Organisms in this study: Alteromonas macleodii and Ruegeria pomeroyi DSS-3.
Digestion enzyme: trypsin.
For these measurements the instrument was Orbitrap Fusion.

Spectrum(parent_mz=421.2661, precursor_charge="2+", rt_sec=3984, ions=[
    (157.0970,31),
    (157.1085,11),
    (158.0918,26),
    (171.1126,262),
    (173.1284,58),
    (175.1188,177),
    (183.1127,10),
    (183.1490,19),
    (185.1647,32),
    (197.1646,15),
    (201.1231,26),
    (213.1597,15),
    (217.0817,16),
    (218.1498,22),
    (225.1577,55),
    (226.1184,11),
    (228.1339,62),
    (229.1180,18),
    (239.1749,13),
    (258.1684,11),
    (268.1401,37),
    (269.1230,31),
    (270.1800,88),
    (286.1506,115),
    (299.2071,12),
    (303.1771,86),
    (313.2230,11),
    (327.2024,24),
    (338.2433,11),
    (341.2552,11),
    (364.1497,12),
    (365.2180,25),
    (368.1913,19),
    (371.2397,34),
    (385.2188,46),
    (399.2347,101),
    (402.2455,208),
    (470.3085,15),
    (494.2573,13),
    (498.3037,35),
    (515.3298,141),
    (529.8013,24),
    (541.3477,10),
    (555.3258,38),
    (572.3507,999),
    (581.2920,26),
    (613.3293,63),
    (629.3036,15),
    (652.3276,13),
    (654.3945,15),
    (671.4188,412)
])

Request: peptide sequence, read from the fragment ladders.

Precursor m/z 421.2661 at 2+ works out to 840.518 Da neutral mass.

The y series is read from the C-terminus and starts from water plus a proton (19.018):
y1 175.1188: +156.1010 = R
y2 303.1771: +128.0583 = Q
y3 402.2455: +99.0684 = V
y4 515.3298: +113.0843 = L/I
y5 572.3507: +57.0209 = G
y6 671.4188: +99.0681 = V
What remains between the final y ion and the whole peptide (MH+)? 170.11 = a gap, perhaps A + V, or G + L/I

Stepping through the b ions from the N-terminus, beginning from a proton (1.007):
b2 171.1126: +170.1053 = a gap, perhaps A + V, or G + L/I
b3 270.1800: +99.0674 = V
b4 327.2024: +57.0224 = G

Reading, N- to C-terminus: <gap 170.1053>VGLVQR (unresolved stretches are given as masses). Mass does not tell L from I, so L stands for either.

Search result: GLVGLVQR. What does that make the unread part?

The gap of 170.1053 is GL, calculated 170.106.
Peptide mass: 840.518 Da (calculated).

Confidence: 99%
Marked peaks:
mz,ion
572.3507,y5
671.4188,y6
171.1126,b2
402.2455,y3
175.1188,y1
515.3298,y4
286.1506,y2-NH3
270.1800,b3
303.1771,y2
228.1339,int VQ
385.2188,y3-NH3
555.3258,y5-NH3
498.3037,y4-NH3
185.1647,int LV-CO
157.0970,int VG
158.0918,y1-NH3
327.2024,b4
213.1597,int LV
654.3945,y6-NH3
299.2071,a4
258.1684,y4++
157.1085,y1-H2O